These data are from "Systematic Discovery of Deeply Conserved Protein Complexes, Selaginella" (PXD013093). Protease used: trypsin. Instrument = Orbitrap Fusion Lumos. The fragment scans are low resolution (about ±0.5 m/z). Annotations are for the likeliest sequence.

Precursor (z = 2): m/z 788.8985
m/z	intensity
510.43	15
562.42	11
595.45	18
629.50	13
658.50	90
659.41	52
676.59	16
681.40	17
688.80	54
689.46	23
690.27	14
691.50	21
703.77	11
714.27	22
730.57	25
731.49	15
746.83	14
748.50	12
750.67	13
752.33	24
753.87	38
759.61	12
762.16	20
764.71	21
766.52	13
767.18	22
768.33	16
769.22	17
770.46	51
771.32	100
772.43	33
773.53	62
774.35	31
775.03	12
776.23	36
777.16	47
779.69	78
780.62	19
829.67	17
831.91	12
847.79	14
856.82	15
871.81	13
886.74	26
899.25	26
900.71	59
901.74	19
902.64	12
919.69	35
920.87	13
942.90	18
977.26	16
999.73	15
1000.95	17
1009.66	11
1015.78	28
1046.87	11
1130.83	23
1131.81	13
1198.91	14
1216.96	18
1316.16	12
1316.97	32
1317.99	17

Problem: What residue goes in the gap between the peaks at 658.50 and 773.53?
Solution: The spacing of 115.03 matches aspartate (D), whose residue mass is 115.03.

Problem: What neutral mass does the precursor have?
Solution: 1575.782 Da = 2 × (m/z − 1.00728).

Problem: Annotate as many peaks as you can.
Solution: y6 at 658.50 | y7 at 773.53 | y8 at 886.74 | y9 at 1015.78 | y10 at 1130.83 | y12 at 1316.97 | b5 at 562.42 | b6 at 691.50 | b8 at 919.69 | b11 at 1216.96 | precursor-H2O++ at 779.69 | y7 M+1 at 774.35 | b8 M+1 at 920.87 | y10 M+1 at 1131.81 | y12 M+1 at 1317.99

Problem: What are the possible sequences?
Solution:
  FLGEDELDPSIVSR: 0.99

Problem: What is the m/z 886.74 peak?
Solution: It is y8 at m/z 886.74: the last 8 residues (LDPSIVSR), charge 1+.

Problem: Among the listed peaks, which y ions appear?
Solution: y6, y7, y8, y9, y10 and y12.